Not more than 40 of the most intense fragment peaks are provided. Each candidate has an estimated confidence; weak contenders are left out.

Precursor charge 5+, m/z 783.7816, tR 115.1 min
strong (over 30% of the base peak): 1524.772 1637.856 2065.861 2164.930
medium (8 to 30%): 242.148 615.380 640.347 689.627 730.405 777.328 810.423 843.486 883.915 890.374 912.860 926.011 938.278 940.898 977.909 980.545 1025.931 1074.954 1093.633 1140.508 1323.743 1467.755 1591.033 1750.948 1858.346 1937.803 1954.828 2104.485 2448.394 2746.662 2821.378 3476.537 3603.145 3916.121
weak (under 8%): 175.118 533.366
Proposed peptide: LQEEDPTFHAHTDEETGQVIIGGMGELHLDILVDR
Confidence: very likely
Chemical formula: C169H264N46O59S | Explained intensity: 65% | Backbone bonds with an ion: 16 of 34 | Observed mass: 3913.872 Da
Labelled peaks:
175.118	y1
242.148	b2
615.380	y5
640.347	y11^2
730.405	y6
810.423	y15-H2O^2
843.486	y7
890.374	b15^2
940.898	b16^2
980.545	y8
1093.633	y9
1467.755	y13
1524.772	y14
1637.856	y15
1750.948	y16
1937.803	b17
2065.861	b18
2164.930	b19

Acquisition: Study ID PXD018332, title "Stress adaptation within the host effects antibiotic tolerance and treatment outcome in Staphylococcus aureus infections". organism=Staphylococcus aureus. The study asks how host-mediated stress (acidic pH, neutrophils, murine abscesses) and antibiotic treatment promote antibiotic-tolerant persisters in Staphylococcus aureus. Proteomics of insoluble protein fractions was used to link protein aggregation with dormancy and regrowth. Sample conditions: extract: insoluble protein fraction, trypsin digest. Proteolysis: trypsin. Which instrument? Q Exactive.